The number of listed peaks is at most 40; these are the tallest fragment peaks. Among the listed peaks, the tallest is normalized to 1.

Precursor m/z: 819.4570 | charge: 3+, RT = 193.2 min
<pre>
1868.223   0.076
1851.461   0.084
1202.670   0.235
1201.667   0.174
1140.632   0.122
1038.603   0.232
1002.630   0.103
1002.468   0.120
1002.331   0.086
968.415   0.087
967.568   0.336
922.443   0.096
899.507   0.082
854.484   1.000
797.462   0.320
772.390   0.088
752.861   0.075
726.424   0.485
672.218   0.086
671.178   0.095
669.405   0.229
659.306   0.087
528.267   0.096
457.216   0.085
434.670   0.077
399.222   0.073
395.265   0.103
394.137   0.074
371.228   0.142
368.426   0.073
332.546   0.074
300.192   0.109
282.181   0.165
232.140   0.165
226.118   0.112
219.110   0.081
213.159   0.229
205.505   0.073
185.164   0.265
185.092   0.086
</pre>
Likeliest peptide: IVSLAPSLTEMLYAIGAGPQLVGR - 90%
Modifications: none | Elemental formula: C111H186N28O32S | Theoretical neutral mass: 2455.3509 Da | Precursor mass error: -0.7 ppm | Bonds covered: 10 of 23 | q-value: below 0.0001 | From protein: ABC transporter, periplasmic substrate-binding protein (CT0930, Q8KDW4) | Protein positions: 47-70 | Organism: Chlorobaculum tepidum | Measured neutral mass: 2455.349 Da | Order taken from the database: I1-V2, L4-L12, P19-V22, G23-R24
Peak annotations:
<pre>
1868.223   0.076 = ?
1851.461   0.084 = ?
1202.670   0.235 = y12 13C
1201.667   0.174 = y12
1140.632   0.122 = ?
1038.603   0.232 = y11
1002.630   0.103 = ?
1002.468   0.120 = ?
1002.331   0.086 = ?
968.415   0.087 = ?
967.568   0.336 = y10
922.443   0.096 = ?
899.507   0.082 = ?
854.484   1.000 = y9
797.462   0.320 = y8
772.390   0.088 = ?
752.861   0.075 = ?
726.424   0.485 = y7
672.218   0.086 = ?
671.178   0.095 = ?
669.405   0.229 = y6
659.306   0.087 = int PSLTEM
528.267   0.096 = int PSLTE
457.216   0.085 = ?
434.670   0.077 = ?
399.222   0.073 = int PSLT
395.265   0.103 = b4-H2O
394.137   0.074 = ?
371.228   0.142 = int VSLA
368.426   0.073 = ?
332.546   0.074 = ?
300.192   0.109 = b3
282.181   0.165 = b3-H2O
232.140   0.165 = y2
226.118   0.112 = int PQ
219.110   0.081 = ?
213.159   0.229 = b2
205.505   0.073 = ?
185.164   0.265 = a2
185.092   0.086 = int PS
</pre>

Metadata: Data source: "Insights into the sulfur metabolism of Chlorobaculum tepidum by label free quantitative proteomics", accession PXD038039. Origin (species): Chlorobaculum tepidum TLS. Conditions of this sample: material: whole cell lysate; time: 20 hours post incubation. Protein digestion was performed with trypsin. How were the ions fragmented? By HCD.